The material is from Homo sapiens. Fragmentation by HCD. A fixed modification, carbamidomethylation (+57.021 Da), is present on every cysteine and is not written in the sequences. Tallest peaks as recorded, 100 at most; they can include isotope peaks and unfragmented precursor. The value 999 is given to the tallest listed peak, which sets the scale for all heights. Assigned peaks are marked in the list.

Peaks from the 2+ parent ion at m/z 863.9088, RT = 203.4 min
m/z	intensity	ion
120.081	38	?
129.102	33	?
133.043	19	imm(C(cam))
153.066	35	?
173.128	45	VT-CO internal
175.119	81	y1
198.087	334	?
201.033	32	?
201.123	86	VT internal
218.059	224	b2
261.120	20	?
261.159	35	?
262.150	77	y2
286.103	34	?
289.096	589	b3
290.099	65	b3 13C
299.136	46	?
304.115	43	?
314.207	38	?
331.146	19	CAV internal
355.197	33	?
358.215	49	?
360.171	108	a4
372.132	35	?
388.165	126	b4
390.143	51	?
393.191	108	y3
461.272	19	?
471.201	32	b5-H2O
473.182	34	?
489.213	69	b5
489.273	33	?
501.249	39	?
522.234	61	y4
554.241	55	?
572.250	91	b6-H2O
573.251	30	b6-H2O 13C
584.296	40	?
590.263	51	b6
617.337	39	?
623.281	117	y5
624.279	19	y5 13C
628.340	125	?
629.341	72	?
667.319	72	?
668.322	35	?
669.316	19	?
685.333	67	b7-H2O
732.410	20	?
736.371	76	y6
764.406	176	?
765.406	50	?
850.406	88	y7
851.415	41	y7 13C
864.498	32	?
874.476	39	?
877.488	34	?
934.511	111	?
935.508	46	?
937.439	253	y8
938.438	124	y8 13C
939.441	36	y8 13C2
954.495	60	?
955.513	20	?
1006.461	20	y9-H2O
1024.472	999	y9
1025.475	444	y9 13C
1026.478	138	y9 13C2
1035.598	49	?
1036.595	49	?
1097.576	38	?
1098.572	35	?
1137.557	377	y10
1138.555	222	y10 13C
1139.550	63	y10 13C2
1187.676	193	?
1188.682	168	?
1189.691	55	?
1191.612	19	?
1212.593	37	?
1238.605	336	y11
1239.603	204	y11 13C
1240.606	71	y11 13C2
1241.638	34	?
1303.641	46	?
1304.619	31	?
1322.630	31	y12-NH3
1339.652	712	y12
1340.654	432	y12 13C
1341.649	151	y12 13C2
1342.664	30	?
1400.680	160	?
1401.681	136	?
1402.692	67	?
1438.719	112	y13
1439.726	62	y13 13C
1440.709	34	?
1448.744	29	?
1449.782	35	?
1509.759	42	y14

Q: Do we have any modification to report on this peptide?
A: No, none to report.

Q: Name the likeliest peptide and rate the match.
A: GCAVTTISSNLTEMSR
Confidence: secure, 99%
Other candidates: none close

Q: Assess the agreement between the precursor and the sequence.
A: m/z calculated: 863.9086. Resulting error: +0.3 ppm.